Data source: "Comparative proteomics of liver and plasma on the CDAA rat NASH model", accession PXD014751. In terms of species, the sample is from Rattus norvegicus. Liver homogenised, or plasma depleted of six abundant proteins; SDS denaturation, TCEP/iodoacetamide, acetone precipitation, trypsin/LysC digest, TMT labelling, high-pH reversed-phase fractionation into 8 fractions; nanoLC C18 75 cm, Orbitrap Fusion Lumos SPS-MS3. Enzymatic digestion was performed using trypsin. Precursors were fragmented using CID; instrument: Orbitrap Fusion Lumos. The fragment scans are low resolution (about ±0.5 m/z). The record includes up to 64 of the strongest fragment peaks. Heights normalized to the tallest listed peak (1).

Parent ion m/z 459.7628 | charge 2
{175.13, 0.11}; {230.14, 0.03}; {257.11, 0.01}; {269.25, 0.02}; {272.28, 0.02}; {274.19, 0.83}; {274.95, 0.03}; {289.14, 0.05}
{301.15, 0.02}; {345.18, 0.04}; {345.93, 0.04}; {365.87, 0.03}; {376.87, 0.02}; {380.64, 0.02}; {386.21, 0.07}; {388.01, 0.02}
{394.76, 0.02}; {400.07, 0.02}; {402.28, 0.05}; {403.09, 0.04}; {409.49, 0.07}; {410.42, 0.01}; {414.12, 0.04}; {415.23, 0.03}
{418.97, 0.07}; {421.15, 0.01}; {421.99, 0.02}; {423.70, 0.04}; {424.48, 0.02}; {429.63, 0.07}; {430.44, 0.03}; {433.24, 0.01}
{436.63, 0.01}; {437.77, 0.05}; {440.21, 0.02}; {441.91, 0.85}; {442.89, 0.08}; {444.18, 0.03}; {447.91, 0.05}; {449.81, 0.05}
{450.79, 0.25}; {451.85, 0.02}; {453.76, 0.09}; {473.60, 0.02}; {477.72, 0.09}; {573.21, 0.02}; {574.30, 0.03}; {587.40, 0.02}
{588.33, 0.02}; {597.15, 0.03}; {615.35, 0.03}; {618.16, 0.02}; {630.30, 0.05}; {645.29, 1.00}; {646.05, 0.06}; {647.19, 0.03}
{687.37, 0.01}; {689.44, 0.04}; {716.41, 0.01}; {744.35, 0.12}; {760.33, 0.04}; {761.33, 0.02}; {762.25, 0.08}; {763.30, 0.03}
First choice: (+229.16)-ASEGAVR
Estimated probability: 0.65
Could also be: (+229.16)-ATGADVR [0.30]
Observed mass: 917.511 Da
Labelled peaks, assuming the first: 645.29 is b5 | 274.19 is y2 | 450.79 is p-H2O^2 | 744.35 is b6 | 175.13 is y1 | 402.28 is y4 | 345.18 is y3 | 574.30 is b4